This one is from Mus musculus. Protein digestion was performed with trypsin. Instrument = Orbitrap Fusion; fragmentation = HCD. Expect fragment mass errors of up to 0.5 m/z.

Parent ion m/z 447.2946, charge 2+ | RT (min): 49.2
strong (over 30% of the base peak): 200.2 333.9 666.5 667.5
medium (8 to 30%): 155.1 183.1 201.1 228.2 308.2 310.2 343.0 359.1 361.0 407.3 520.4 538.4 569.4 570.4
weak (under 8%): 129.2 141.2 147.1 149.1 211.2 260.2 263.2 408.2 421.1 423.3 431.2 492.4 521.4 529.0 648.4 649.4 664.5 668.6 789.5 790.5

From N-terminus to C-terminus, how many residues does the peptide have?
8 residues in total.

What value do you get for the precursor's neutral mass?
892.575 Da, from (m/z − 1.00728) × 2.

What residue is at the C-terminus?
It is lysine (K).

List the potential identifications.
NLPPLVLK
Reliability: firm, 99%

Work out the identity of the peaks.
147.1: y1; 260.2: y2; 359.1: y3; 569.4: y5; 666.5: y6; 333.9: y6(2+); 228.2: b2; 129.2: y1-H2O; 648.4: y6-H2O; 211.2: b2-NH3; 308.2: b3-NH3; 200.2: a2; 570.4: y5+i; 667.5: y6+i

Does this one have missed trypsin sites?
There are none.

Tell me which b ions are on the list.
b2.